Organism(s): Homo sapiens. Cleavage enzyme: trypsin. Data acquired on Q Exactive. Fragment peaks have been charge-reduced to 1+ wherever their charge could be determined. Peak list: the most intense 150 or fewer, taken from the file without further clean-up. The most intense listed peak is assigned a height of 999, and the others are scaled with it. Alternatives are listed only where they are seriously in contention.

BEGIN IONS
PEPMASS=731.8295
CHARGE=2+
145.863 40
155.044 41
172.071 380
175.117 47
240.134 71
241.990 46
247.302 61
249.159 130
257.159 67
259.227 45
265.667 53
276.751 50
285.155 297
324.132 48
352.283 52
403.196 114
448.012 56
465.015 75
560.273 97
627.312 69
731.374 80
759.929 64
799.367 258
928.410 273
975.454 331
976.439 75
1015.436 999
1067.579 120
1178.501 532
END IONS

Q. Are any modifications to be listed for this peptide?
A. No, none to report.

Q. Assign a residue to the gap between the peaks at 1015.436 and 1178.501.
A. The observed gap, 163.065, agrees with the residue mass of tyrosine (Y), 163.063.

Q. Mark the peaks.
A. 627.312 y5; 799.367 y7; 928.410 y8; 1015.436 y9; 1178.501 y10; 172.071 b2; 285.155 b3; 155.044 b2-NH3; 257.159 a3

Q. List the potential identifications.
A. GNLYSEGDCTYLK - very high

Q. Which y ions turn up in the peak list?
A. y5, y7, y8, y9 and y10.

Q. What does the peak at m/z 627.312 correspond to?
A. At m/z 627.312 the ion is y5, which denotes the last 5 residues (CTYLK), charge 1+.